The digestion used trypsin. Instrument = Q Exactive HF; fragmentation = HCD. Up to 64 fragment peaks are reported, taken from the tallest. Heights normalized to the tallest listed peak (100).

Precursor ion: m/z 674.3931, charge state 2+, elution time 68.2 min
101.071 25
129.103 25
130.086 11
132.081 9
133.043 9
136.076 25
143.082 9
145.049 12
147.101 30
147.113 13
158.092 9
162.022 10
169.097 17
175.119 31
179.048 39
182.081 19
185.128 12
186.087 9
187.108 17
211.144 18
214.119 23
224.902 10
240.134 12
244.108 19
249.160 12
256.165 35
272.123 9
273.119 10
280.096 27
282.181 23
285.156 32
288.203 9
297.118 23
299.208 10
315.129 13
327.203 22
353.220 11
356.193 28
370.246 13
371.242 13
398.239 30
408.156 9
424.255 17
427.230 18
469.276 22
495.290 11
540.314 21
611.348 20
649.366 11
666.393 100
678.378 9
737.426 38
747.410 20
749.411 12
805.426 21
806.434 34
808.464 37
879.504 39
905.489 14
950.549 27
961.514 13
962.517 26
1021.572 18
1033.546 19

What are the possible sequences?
{"AALAAAAAAPPTPVR": "99%"}

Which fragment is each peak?
b2	143.082
y1-NH3	158.092
y1	175.119
int AAA	214.119
int AAP	240.134
b3	256.165
int AAAA	285.156
a4	299.208
b4	327.203
a5	370.246
y3	371.242
b5	398.239
b6	469.276
b7	540.314
b8	611.348
y6-NH3	649.366
y6	666.393
y7	737.426
y8	808.464
y9	879.504
y10	950.549
y11	1021.572

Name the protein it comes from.
Uncharacterized protein (CHLRE_13g562250v5, A0A2K3CZ11), residues 291 to 305.

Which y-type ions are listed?
y1, y3, y6, y7, y8, y9, y10 and y11.